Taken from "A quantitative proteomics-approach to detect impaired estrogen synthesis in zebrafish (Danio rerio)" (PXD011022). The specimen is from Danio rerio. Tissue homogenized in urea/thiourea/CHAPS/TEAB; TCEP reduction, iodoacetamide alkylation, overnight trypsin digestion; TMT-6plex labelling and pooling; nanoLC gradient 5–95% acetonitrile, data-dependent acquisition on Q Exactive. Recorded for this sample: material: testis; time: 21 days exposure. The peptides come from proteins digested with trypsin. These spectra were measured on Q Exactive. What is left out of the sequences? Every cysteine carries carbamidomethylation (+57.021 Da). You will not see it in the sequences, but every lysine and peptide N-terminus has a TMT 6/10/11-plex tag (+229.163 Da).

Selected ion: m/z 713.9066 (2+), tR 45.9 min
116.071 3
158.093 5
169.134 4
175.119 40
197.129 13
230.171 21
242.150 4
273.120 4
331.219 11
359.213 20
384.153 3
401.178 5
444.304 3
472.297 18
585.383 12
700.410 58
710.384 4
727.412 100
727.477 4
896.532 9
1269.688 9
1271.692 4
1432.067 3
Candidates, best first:
- ELLDPVIQDR (0.99)
Share of listed intensity explained: 93%; Backbone bonds with an ion: 6 of 9; Measured neutral mass: 1425.799 Da; Stretches of unproven order: P5-V6, I7-D9
Peak annotations: y6 (727.412) | b4 (700.410) | y1 (175.119) | cleaved tag (230.171) | b1 (359.213) | b2 (472.297) | int PV (197.129) | b3 (585.383) | a1 (331.219) | b6 (896.532) | y3-NH3 (401.178) | y1-NH3 (158.093) | int PV-CO (169.134) | y6-NH3 (710.384) | int IQ (242.150) | y2-NH3 (273.120) | a2 (444.304)